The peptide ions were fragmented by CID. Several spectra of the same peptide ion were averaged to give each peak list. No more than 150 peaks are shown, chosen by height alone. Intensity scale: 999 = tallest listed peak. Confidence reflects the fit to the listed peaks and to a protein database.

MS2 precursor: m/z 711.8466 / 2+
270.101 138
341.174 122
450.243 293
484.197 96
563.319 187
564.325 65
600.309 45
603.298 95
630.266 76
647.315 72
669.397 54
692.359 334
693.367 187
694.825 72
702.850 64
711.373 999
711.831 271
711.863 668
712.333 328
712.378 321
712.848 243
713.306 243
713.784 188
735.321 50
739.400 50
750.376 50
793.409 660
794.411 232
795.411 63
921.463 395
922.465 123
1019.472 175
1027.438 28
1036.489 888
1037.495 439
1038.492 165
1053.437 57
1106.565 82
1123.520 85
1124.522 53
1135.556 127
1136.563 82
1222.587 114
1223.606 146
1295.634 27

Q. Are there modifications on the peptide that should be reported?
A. No, none.

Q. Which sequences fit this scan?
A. EASVDQTELFQR
Match confidence: secure

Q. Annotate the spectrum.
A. y3 (450.243), y4 (563.319), y5 (692.359), y6 (793.409), y7 (921.463), y8 (1036.489), y9 (1135.556), y10 (1222.587), y11++ (647.315), b6 (630.266), y8-NH3 (1019.472), b3-H2O (270.101), b5-H2O (484.197), prec++ (711.831), y4 M+1 (564.325), y5 M+1 (693.367), prec++ M+1 (712.333), y6 M+1 (794.411), y6 M+2 (795.411), y7 M+1 (922.465), y8 M+1 (1037.495), y8 M+2 (1038.492), y9 M+1 (1136.563), y10 M+1 (1223.606)

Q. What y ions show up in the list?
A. y3, y4, y5, y6, y7, y8, y9, y10 and y11.